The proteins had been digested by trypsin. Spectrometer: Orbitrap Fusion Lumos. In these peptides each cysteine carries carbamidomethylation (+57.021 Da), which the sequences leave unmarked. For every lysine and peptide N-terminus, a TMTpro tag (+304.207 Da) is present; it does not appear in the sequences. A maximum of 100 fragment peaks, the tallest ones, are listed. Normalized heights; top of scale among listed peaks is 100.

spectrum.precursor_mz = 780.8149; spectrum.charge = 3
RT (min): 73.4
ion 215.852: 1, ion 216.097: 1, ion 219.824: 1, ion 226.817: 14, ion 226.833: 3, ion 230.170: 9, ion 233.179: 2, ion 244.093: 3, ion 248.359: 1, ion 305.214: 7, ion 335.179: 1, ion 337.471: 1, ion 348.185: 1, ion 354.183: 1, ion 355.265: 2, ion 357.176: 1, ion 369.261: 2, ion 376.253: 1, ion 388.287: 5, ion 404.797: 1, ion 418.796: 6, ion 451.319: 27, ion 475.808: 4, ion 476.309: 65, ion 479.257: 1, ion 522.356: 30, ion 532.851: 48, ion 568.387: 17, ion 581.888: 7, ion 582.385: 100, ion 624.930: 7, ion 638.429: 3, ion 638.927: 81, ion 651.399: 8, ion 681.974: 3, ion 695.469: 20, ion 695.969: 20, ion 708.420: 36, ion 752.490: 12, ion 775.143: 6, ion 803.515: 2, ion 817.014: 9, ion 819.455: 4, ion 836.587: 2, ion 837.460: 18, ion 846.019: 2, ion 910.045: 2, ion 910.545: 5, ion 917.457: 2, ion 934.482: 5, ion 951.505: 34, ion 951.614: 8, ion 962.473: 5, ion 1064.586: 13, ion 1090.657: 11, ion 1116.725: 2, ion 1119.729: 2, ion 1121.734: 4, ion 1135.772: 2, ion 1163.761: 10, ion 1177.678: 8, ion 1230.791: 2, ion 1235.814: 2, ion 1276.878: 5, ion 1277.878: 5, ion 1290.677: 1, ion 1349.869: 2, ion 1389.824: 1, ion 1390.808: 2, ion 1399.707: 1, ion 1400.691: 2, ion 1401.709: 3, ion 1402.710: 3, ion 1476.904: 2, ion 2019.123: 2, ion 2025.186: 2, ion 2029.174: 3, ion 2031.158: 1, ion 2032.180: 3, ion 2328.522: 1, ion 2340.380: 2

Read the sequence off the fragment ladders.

The 3+ precursor ion, m/z 780.8149, has neutral mass 2339.423 Da.

The y series is read from the C-terminus and starts from water plus a proton (19.018):
y1 451.319: +432.301 = K(+304.21)
y2 522.356: +71.037 = A
y3 651.399: +129.043 = E
y4 708.420: +57.021 = G
y5 837.460: +129.040 = E
y6 951.505: +114.045 = N
y7 1064.586: +113.081 = L/I
y8 1177.678: +113.092 = L/I
y10 1389.824: +212.146 = tentatively L/I + V, order unknown
The last y ion falls 950.61 short of MH+, which corresponds to a gap of unknown composition

From the N-terminus, the b series, with one proton (1.007) as its origin:
b2 836.587: +835.580 = tentatively K(+304.21) + V, after taking off the terminal +304.21, order unknown
b3 951.614: +115.027 = D
b5 1163.761: +212.147 = tentatively L/I + V, order unknown

Sequence with mass gaps: <835.580>D<212.147>LLNEGEAK. Read L as L or I.

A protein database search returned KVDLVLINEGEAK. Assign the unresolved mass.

The gap of 835.580 is (tmtpro)-K(tmtpro)V, calculated 835.578.
The gap of 212.147 is LV, calculated 212.152.
Calculated mass 2339.425 Da; observed 2339.423 Da.

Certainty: 99%
Peak annotations: 216.10 (internal NE-CO) | 244.09 (internal NE) | 305.21 (cleaved tag) | 357.18 (internal INE) | 369.26 (b1 2+) | 418.80 (b2 2+) | 451.32 (y1) | 476.31 (b3 2+) | 522.36 (y2) | 532.85 (b4 2+) | 582.39 (b5 2+) | 638.93 (b6 2+) | 651.40 (y3) | 695.47 (b7 2+) | 695.97 (b7 2+ M+1) | 708.42 (y4) | 752.49 (b8 2+) | 775.14 (prec-NH3 3+) | 817.01 (b9 2+) | 819.46 (y5-H2O) | 836.59 (b2) | 837.46 (y5) | 910.05 (b11 2+) | 910.55 (b11 2+ M+1) | 934.48 (y6-NH3) | 951.51 (y6) | 951.61 (b3) | 1064.59 (y7) | 1135.77 (a5) | 1163.76 (b5) | 1177.68 (y8) | 1389.82 (y10)